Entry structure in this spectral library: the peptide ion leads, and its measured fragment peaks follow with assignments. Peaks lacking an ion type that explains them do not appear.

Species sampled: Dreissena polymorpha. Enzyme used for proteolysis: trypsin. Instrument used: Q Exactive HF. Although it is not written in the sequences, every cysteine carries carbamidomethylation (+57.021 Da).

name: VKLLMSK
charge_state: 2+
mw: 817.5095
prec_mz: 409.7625
MZ: [72.081,84.081,86.097,101.107,104.053,129.102,130.087,147.113,199.181,216.134,219.079,227.175,228.171,234.144,341.258,351.715,360.226,365.186,478.271,591.356,719.443]
h: [33,30,40,1,4,100,8,11,7,4,1,10,4,16,1,6,5,14,8,18,3]
ion: ["immonium V","immonium K-NH3","immonium L/I","immonium K","immonium M","y1-H2O","y1-NH3","y1","int LL-CO","y2-H2O","int MS","int LL","b2","y2","b3","y6-NH3++","y6++","y3","y4","y5","y6"]
Confidence in the match: near certain

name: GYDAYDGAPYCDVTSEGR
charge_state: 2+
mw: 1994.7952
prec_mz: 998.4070
MZ: [175.118,187.071,193.097,221.091,232.140,244.094,279.095,336.119,350.135,379.162,407.158,448.216,536.177,549.263,592.257,648.333,763.358,923.386,1086.446,1165.493,1183.505,1254.536,1311.568,1426.587,1589.639]
h: [3,3,14,11,10,3,3,32,3,3,13,4,2,6,3,12,6,6,3,3,100,8,28,16,7]
ion: ["y1","int DA","a2","b2","y2","int DGA","int YD","b3","int YDA","a4","b4","y4","int PYCD","y5","y10++","y6","y7","y8","y9","y10-H2O","y10","y11","y12","y13","y14"]
Confidence in the match: near certain

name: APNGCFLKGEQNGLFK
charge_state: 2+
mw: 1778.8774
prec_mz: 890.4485
MZ: [129.102,130.086,141.102,147.112,169.097,172.071,212.102,265.130,269.124,276.170,285.156,294.181,332.100,340.161,365.127,429.152,464.282,500.190,576.219,578.329,619.264,647.260,706.387,732.348,743.321,749.379,760.342,806.402,817.397,835.431,854.923,874.435,875.428,881.942,888.438,1020.546,1074.501,1133.623,1280.699,1373.635,1440.723,1486.712,1497.746,1611.801]
h: [90,35,47,51,21,8,34,11,30,12,8,100,8,24,20,20,34,12,9,22,10,20,12,23,12,20,25,11,8,8,34,23,24,36,19,67,10,34,32,9,10,22,24,29]
ion: ["y1-H2O","y1-NH3","a2","y1","b2","int NG","int PN","b3-H2O","int PNG","y2-H2O","int NGL","y2","int NGC","b4","int GCF","int PNGC","y4","b5","int PNGCF","y5","a6","b6","y6","a7","b7-NH3","y13++","b7","y14++","b15++","y7","y15++","y8-H2O","y8-NH3","prec-NH3++","b8","y9","b10","y10","y11","b13","y12","b14","y13","y14"]
Confidence in the match: near certain